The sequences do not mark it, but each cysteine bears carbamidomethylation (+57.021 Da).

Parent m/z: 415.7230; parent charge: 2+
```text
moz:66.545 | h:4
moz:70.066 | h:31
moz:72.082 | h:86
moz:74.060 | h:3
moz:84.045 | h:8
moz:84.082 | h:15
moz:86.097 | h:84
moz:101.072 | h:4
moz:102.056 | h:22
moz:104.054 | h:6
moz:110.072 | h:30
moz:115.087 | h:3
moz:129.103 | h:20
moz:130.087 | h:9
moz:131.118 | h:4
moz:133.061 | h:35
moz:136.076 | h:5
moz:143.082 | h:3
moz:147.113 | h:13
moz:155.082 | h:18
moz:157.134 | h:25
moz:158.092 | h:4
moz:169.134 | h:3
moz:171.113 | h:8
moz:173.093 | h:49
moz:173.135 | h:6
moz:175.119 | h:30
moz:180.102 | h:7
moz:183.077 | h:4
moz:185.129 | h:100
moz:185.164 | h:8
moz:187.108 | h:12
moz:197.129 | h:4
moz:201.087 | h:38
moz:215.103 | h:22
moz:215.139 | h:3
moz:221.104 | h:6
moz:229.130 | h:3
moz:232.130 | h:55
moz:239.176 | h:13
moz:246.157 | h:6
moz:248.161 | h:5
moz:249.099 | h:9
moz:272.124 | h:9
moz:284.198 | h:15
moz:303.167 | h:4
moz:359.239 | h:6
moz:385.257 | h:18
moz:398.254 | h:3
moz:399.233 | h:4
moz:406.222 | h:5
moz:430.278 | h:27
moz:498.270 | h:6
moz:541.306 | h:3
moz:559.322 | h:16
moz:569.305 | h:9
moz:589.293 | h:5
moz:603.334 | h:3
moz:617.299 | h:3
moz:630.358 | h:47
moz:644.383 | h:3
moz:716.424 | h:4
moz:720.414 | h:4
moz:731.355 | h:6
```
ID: AEAEALAR - 99%
PTMs: none | Chemical formula: C34H59N11O13 | Monoisotopic mass: 829.4294 Da | Intensity explained: 35% | Cleavages seen: 6 of 7 | Protein match: Acyl-coenzyme A thioesterase MBLAC2 (Mblac2, Q8BL86) | Protein positions: 103-110 | Taxon: Mus musculus | Neutral mass: 829.431 Da
Fragment matches: 175.119 [y1] | 246.157 [y2] | 359.239 [y3] | 430.278 [y4] | 559.322 [y5] | 630.358 [y6] | 201.087 [b2] | 272.124 [b3] | 158.092 [y1-NH3] | 229.130 [y2-NH3] | 541.306 [y5-H2O] | 183.077 [b2-H2O] | 173.093 [a2] | 84.045 [imm. E-H2O] | 86.097 [imm. L/I] | 102.056 [imm. E]

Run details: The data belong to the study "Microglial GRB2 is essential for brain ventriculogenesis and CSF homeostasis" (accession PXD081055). Sample from Mus musculus. Conditions of this sample: material: whole brain; genotype: wild type (Grb2 fl/fl control). Digested with trypsin. Spectra were recorded on Q Exactive Plus using HCD fragmentation.